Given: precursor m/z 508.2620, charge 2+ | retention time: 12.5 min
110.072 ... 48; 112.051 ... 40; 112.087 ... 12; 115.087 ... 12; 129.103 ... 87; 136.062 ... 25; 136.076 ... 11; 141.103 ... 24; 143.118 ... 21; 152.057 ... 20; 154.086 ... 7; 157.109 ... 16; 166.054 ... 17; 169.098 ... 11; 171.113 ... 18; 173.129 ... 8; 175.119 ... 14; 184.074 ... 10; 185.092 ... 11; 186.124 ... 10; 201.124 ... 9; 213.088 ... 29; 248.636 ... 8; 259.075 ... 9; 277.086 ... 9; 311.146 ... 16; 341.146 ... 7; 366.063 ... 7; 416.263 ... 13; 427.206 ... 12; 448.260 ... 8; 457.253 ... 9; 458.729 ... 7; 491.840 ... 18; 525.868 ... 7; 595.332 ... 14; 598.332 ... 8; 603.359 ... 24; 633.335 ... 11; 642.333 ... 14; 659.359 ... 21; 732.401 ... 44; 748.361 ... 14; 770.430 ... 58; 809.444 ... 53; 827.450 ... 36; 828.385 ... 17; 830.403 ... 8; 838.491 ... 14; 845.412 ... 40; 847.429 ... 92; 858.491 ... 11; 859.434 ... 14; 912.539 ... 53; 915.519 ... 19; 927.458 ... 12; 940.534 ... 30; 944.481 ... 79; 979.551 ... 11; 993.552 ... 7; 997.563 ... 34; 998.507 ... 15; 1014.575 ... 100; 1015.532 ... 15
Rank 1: APDEKRSNV
Match confidence: confident
Chemical formula: C41H70N14O16 | Calculated monoisotopic mass: 1014.5094 Da | Precursor mass error: +0.0 ppm | Intensity explained: 22% | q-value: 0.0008 | Taxon: Homo sapiens | Precursor neutral mass: 1014.509 Da
Fragment assignments:
110.072 ... 48 [?]; 112.051 ... 40 [?]; 112.087 ... 12 [imm R-NH3]; 115.087 ... 12 [?]; 129.103 ... 87 [?]; 136.062 ... 25 [?]; 136.076 ... 11 [?]; 141.103 ... 24 [a2]; 143.118 ... 21 [?]; 152.057 ... 20 [?]; 154.086 ... 7 [?]; 157.109 ... 16 [?]; 166.054 ... 17 [?]; 169.098 ... 11 [b2]; 171.113 ... 18 [?]; 173.129 ... 8 [?]; 175.119 ... 14 [?]; 184.074 ... 10 [?]; 185.092 ... 11 [?]; 186.124 ... 10 [?]; 201.124 ... 9 [?]; 213.088 ... 29 [?]; 248.636 ... 8 [?]; 259.075 ... 9 [?]; 277.086 ... 9 [?]; 311.146 ... 16 [?]; 341.146 ... 7 [?]; 366.063 ... 7 [?]; 416.263 ... 13 [?]; 427.206 ... 12 [?]; 448.260 ... 8 [?]; 457.253 ... 9 [y4-H2O]; 458.729 ... 7 [?]; 491.840 ... 18 [?]; 525.868 ... 7 [?]; 595.332 ... 14 [?]; 598.332 ... 8 [?]; 603.359 ... 24 [y5]; 633.335 ... 11 [?]; 642.333 ... 14 [?]; 659.359 ... 21 [?]; 732.401 ... 44 [y6]; 748.361 ... 14 [?]; 770.430 ... 58 [?]; 809.444 ... 53 [?]; 827.450 ... 36 [?]; 828.385 ... 17 [?]; 830.403 ... 8 [y7-NH3]; 838.491 ... 14 [?]; 845.412 ... 40 [?]; 847.429 ... 92 [y7]; 858.491 ... 11 [?]; 859.434 ... 14 [?]; 912.539 ... 53 [?]; 915.519 ... 19 [?]; 927.458 ... 12 [y8-NH3]; 940.534 ... 30 [?]; 944.481 ... 79 [y8]; 979.551 ... 11 [?]; 993.552 ... 7 [?]; 997.563 ... 34 [?]; 998.507 ... 15 [?]; 1014.575 ... 100 [?]; 1015.532 ... 15 [?]

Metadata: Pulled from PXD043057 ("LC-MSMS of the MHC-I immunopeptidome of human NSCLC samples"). This one is from Homo sapiens. Conditions of this sample: material: lung tumor tissue; clinical group: non-small cell lung carcinoma; extract: MHC class I immunoprecipitation (W6/32), eluted peptides. Protease: none. MS/MS acquired on orbitrap.